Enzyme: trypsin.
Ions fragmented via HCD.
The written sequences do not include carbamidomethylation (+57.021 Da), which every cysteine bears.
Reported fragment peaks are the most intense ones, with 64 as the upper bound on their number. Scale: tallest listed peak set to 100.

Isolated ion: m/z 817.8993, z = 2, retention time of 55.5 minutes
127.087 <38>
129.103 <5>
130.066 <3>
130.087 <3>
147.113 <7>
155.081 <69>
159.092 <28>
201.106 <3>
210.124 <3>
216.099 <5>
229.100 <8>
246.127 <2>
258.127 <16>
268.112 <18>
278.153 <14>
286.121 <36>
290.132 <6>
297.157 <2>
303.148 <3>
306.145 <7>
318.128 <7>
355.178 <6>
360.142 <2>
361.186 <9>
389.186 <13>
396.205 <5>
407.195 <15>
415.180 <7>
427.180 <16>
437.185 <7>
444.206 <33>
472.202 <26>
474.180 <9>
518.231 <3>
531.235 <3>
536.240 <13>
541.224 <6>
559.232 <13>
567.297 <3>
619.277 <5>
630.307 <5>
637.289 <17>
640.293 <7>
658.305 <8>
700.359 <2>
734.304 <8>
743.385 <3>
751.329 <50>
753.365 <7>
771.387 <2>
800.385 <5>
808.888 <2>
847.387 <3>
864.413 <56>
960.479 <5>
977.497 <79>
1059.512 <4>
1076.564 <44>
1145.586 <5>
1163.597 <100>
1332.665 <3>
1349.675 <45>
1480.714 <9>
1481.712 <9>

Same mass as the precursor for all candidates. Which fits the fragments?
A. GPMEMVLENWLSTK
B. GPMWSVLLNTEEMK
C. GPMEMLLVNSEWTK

B, that is, GPMWSVLLNTEEMK.

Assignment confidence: secure
Peak identities: 127.087 a2 | 129.103 y1-H2O | 130.087 y1-NH3 | 147.113 y1 | 155.081 b2 | 159.092 W immonium | 201.106 int. PM-CO | 216.099 int. NT | 229.100 int. PM | 258.127 a3 | 268.112 b3-H2O | 278.153 y2 | 286.121 b3 | 290.132 int. MW-CO | 318.128 int. MW | 360.142 int. TEE | 389.186 y3-H2O | 407.195 y3 | 415.180 int. PMW | 444.206 a4 | 472.202 b4 | 474.180 int. NTEE | 518.231 y4-H2O | 531.235 a5 | 536.240 y4 | 541.224 b5-H2O | 559.232 b5 | 619.277 y5-H2O | 630.307 a6 | 637.289 y5 | 640.293 b6-H2O | 658.305 b6 | 734.304 y6-NH3 | 743.385 a7 | 751.329 y6 | 771.387 b7 | 808.888 parent-H2O^2+ | 847.387 y7-NH3 | 864.413 y7 | 960.479 y8-NH3 | 977.497 y8 | 1076.564 y9 | 1145.586 y10-H2O | 1163.597 y10 | 1349.675 y11 | 1480.714 y12 | 1481.712 y12 isotope